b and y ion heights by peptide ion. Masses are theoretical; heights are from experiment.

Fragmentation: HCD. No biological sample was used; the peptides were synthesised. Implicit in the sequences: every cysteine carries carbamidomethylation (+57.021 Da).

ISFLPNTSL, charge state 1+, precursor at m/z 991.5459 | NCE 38
1. 132.102 103 (y1)
2. 201.123 641 (b2)
3. 219.134 385 (y2)
4. 320.182 205 (y3)
5. 348.192 461 (b3)
6. 434.225 154 (y4)
7. 461.276 51 (b4)
8. 531.277 1000 (y5)
9. 644.361 77 (y6)

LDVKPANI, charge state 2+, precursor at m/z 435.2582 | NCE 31
1. 132.102 400 (y1)
2. 229.118 470 (b2)
3. 246.145 220 (y2)
4. 328.187 100 (b3)
5. 414.235 1000 (y4)
6. 542.330 280 (y5)
7. 624.372 140 (b6)
8. 641.398 250 (y6)
9. 738.414 160 (b7)
10. 756.425 290 (y7)

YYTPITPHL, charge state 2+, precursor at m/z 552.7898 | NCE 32
1. 132.102 10 (y1)
2. 269.161 350 (y2)
3. 327.134 430 (b2)
4. 339.203 340 (y6^2)
5. 366.214 1000 (y3)
6. 389.727 90 (y7^2)
7. 428.182 120 (b3)
8. 467.261 220 (y4)
9. 580.345 120 (y5)
10. 677.398 600 (y6)
11. 778.446 280 (y7)
12. 941.509 30 (y8)